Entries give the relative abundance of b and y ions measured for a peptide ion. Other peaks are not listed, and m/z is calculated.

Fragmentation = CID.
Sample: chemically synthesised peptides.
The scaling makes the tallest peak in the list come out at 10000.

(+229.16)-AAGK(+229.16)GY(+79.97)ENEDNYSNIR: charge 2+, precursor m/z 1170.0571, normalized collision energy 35
372.244 [200] [b(2)]
402.246 [200] [y(3)]
429.266 [100] [b(3)]
489.278 [400] [y(4)]
652.341 [800] [y(5)]
748.788 [2000] [y(11)++]
766.384 [10000] [y(6)]
786.524 [1400] [b(4)]
787.369 [800] [b(10)++]
843.545 [500] [b(5)]
844.390 [300] [b(11)++]
881.411 [1200] [y(7)]
955.928 [900] [y(13)++]
969.438 [200] [b(13)++]
984.439 [1300] [y(14)++]
1010.454 [700] [y(8)]
1019.957 [500] [y(15)++]
1026.459 [700] [b(14)++]
1083.001 [2000] [b(15)++]
1086.575 [600] [b(6)]
1124.497 [2100] [y(9)]
1215.618 [1100] [b(7)]
1253.539 [400] [y(10)]
1329.660 [400] [b(8)]
1458.703 [1000] [b(9)]
1496.569 [200] [y(11)]
1553.590 [1000] [y(12)]
1573.730 [6201] [b(10)]
1687.773 [400] [b(11)]
1850.836 [300] [b(12)]
1967.870 [200] [y(14)]

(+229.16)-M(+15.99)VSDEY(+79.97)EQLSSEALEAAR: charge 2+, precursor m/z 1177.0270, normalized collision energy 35
377.206 [1700] [b(1)]
446.236 [2200] [y(4)]
476.274 [2700] [b(2)]
559.320 [2200] [y(5)]
563.306 [1100] [b(3)]
587.807 [400] [y(11)++]
630.357 [6699] [y(6)]
652.328 [300] [y(12)++]
678.333 [7202] [b(4)]
759.400 [2600] [y(7)]
773.843 [300] [y(13)++]
807.376 [2700] [b(5)]
846.432 [4900] [y(8)]
895.878 [300] [y(15)++]
933.464 [10000] [y(9)]
939.394 [800] [y(16)++]
988.928 [500] [y(17)++]
1046.548 [5698] [y(10)]
1050.405 [1300] [b(6)]
1179.448 [100] [b(7)]
1303.649 [2400] [y(12)]
1307.506 [2500] [b(8)]
1420.590 [4199] [b(9)]
1507.623 [800] [b(10)]
1546.678 [3601] [y(13)]
1594.655 [200] [b(11)]
1675.721 [4600] [y(14)]
1723.697 [1200] [b(12)]
1790.748 [1899] [y(15)]
1794.734 [900] [b(13)]
1877.780 [3899] [y(16)]
1907.818 [1100] [b(14)]
1976.849 [1899] [y(17)]

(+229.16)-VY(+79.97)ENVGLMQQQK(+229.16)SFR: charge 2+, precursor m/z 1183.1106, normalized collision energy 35
329.239 [100] [b(1)]
409.219 [700] [y(3)]
572.268 [700] [b(2)]
575.830 [100] [y(7)++]
701.311 [2600] [b(3)]
726.403 [300] [y(10)++]
766.477 [2400] [y(4)]
775.937 [200] [y(11)++]
815.354 [3799] [b(4)]
832.959 [700] [y(12)++]
894.536 [2500] [y(5)]
897.480 [100] [y(13)++]
914.422 [5801] [b(5)]
971.444 [2700] [b(6)]
979.005 [1801] [b(12)++]
1018.995 [3301] [y(14)++]
1022.594 [2400] [y(6)]
1084.528 [6802] [b(7)]
1096.055 [3201] [b(14)++]
1150.653 [7598] [y(7)]
1215.568 [2300] [b(8)]
1281.693 [5898] [y(8)]
1343.627 [2200] [b(9)]
1394.778 [1700] [y(9)]
1451.799 [10000] [y(10)]
1471.685 [1899] [b(10)]
1550.867 [2600] [y(11)]
1599.744 [900] [b(11)]
1664.910 [3201] [y(12)]
1793.953 [900] [y(13)]
1957.002 [1100] [b(12)]

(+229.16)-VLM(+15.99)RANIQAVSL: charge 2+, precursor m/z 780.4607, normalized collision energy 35
329.239 [745] [b(1)]
442.323 [532] [b(2)]
465.773 [213] [b(6)++]
517.298 [213] [y(5)]
522.315 [319] [b(7)++]
586.345 [3403] [b(8)++]
621.863 [8511] [b(9)++]
630.382 [213] [y(6)]
671.397 [10000] [b(10)++]
714.913 [4363] [b(11)++]
745.459 [213] [b(4)]
816.496 [213] [b(5)]
930.539 [319] [b(6)]
971.563 [319] [y(9)]
1043.623 [851] [b(7)]
1118.599 [319] [y(10)]
1171.682 [532] [b(8)]
1231.683 [745] [y(11)]
1242.719 [425] [b(9)]
1341.787 [425] [b(10)]

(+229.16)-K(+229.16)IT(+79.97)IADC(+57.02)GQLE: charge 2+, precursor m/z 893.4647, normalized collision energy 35
389.203 [100] [y(3)]
446.225 [200] [y(4)]
533.327 [900] [b(5)++]
587.428 [1899] [b(1)]
590.841 [2900] [b(6)++]
606.255 [2100] [y(5)]
670.856 [600] [b(7)++]
699.367 [800] [b(8)++]
700.512 [4299] [b(2)]
721.282 [700] [y(6)]
763.396 [5898] [b(9)++]
792.319 [1700] [y(7)]
819.938 [10000] [b(10)++]
905.403 [1000] [y(8)]
994.610 [1200] [b(4)]
1065.647 [1801] [b(5)]
1086.417 [200] [y(9)]
1180.674 [3799] [b(6)]
1199.501 [200] [y(10)]
1340.705 [100] [b(7)]
1397.726 [200] [b(8)]

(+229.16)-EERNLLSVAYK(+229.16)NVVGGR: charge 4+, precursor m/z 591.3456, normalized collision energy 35
289.162 [408] [y(3)]
322.682 [1632] [b(3)++]
359.213 [1632] [b(1)]
379.703 [1428] [b(4)++]
388.230 [816] [y(4)]
436.245 [816] [b(5)++]
460.272 [408] [y(11)+++]
479.803 [612] [y(7)++]
487.299 [612] [y(5)]
488.255 [1224] [b(2)]
492.787 [816] [b(6)++]
536.303 [816] [b(7)++]
561.335 [816] [y(8)++]
596.854 [1632] [y(9)++]
601.342 [816] [y(6)]
621.356 [1021] [b(9)++]
626.028 [10000] [b(12)+++]
644.357 [408] [b(3)]
646.388 [2041] [y(10)++]
659.051 [5508] [b(13)+++]
668.723 [9795] [y(16)+++]
689.904 [4285] [y(11)++]
692.074 [4082] [b(14)+++]
702.888 [408] [b(10)++]
711.081 [2654] [b(15)+++]
730.088 [8774] [b(16)+++]
746.446 [4082] [y(12)++]
802.988 [1428] [y(13)++]
860.009 [2654] [y(14)++]
938.538 [408] [b(12)++]
958.600 [204] [y(7)]
988.073 [408] [b(13)++]
1037.607 [204] [b(14)++]

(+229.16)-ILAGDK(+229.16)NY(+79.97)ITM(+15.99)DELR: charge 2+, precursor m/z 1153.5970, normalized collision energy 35
343.254 [700] [b(1)]
417.246 [1801] [y(3)]
456.338 [1000] [b(2)]
527.375 [1300] [b(3)]
532.273 [500] [y(4)]
584.397 [600] [b(4)]
679.308 [300] [y(5)]
699.424 [10000] [b(5)]
763.923 [200] [b(9)++]
780.356 [700] [y(6)]
804.389 [1400] [y(10)++]
861.902 [300] [y(11)++]
890.413 [400] [y(12)++]
893.440 [900] [y(7)]
925.931 [600] [y(13)++]
945.478 [500] [b(12)++]
982.474 [1600] [y(14)++]
1009.999 [300] [b(13)++]
1056.682 [1300] [b(6)]
1066.541 [1100] [b(14)++]
1136.469 [1100] [y(8)]
1170.725 [1000] [b(7)]
1250.512 [500] [y(9)]
1413.754 [400] [b(8)]
1526.838 [1000] [b(9)]
1607.770 [4500] [y(10)]
1627.886 [100] [b(10)]
1722.797 [100] [y(11)]
1774.922 [300] [b(11)]
1779.819 [800] [y(12)]
1850.856 [400] [y(13)]
1889.948 [1899] [b(12)]
1963.940 [300] [y(14)]

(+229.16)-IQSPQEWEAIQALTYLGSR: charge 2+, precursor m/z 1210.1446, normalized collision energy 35
343.254 [800] [b(1)]
432.257 [600] [y(4)]
471.313 [4700] [b(2)]
558.345 [5400] [b(3)]
561.319 [100] [y(10)++]
595.320 [1600] [y(5)]
655.398 [200] [b(4)]
696.367 [3201] [y(6)]
783.456 [2100] [b(5)]
809.452 [2500] [y(7)]
818.920 [100] [y(14)++]
880.489 [3701] [y(8)]
912.499 [8599] [b(6)]
931.476 [300] [y(16)++]
974.992 [300] [y(17)++]
1008.547 [7700] [y(9)]
1039.021 [200] [y(18)++]
1098.578 [3000] [b(7)]
1121.631 [3701] [y(10)]
1192.668 [7402] [y(11)]
1227.621 [4299] [b(8)]
1298.658 [4900] [b(9)]
1321.711 [4700] [y(12)]
1411.742 [5098] [b(10)]
1507.790 [7402] [y(13)]
1539.800 [2400] [b(11)]
1610.838 [2000] [b(12)]
1636.833 [1899] [y(14)]
1723.922 [1700] [b(13)]
1764.891 [500] [y(15)]
1824.969 [700] [b(14)]
1861.944 [10000] [y(16)]
1948.976 [3999] [y(17)]

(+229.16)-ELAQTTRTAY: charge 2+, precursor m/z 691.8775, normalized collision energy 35
253.118 [238] [y(2)]
354.166 [119] [y(3)]
359.213 [6309] [b(1)]
472.297 [4285] [b(2)]
510.267 [714] [y(4)]
515.298 [8452] [b(7)++]
543.334 [6309] [b(3)]
565.822 [3333] [b(8)++]
601.341 [4880] [b(9)++]
611.315 [10000] [y(5)]
671.393 [5596] [b(4)]
712.362 [1904] [y(6)]
772.440 [2976] [b(5)]
840.421 [2620] [y(7)]
873.488 [1904] [b(6)]
911.458 [5239] [y(8)]
1024.542 [5952] [y(9)]
1029.589 [119] [b(7)]
1201.674 [119] [b(9)]

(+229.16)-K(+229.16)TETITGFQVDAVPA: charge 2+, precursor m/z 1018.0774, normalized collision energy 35
587.428 [100] [b(1)]
595.363 [200] [b(7)++]
668.897 [200] [b(8)++]
732.927 [1500] [b(9)++]
817.518 [200] [b(3)]
839.974 [10000] [b(11)++]
875.493 [5898] [b(12)++]
918.566 [100] [b(4)]
925.027 [4600] [b(13)++]
973.554 [100] [b(14)++]
1031.650 [600] [b(5)]
1132.698 [400] [b(6)]
1189.719 [200] [b(7)]
1336.788 [600] [b(8)]
1464.846 [200] [b(9)]
1563.915 [100] [b(10)]
1749.979 [100] [b(12)]
1849.047 [500] [b(13)]

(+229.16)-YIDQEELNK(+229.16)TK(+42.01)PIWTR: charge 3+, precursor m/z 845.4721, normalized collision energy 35
276.167 [100] [y(2)]
393.234 [1600] [b(1)]
462.246 [700] [y(3)]
472.272 [200] [y(7)++]
506.318 [1000] [b(2)]
575.330 [200] [y(4)]
621.345 [8301] [b(3)]
650.901 [1100] [y(8)++]
672.383 [3799] [y(5)]
707.922 [1000] [y(9)++]
749.403 [900] [b(4)]
764.464 [4199] [y(10)++]
796.440 [2400] [b(9)++]
828.985 [1100] [y(11)++]
846.964 [200] [b(10)++]
878.446 [1600] [b(5)]
893.507 [800] [y(12)++]
932.017 [2700] [b(11)++]
943.536 [1899] [y(7)]
957.536 [10000] [y(13)++]
980.543 [700] [b(12)++]
1007.488 [2100] [b(6)]
1015.049 [2600] [y(14)++]
1037.085 [2600] [b(13)++]
1071.591 [3201] [y(15)++]
1120.572 [800] [b(7)]
1130.125 [400] [b(14)++]
1180.649 [2900] [b(15)++]
1234.615 [600] [b(8)]
1300.794 [300] [y(8)]
1414.837 [300] [y(9)]
1527.921 [100] [y(10)]
1692.921 [100] [b(10)]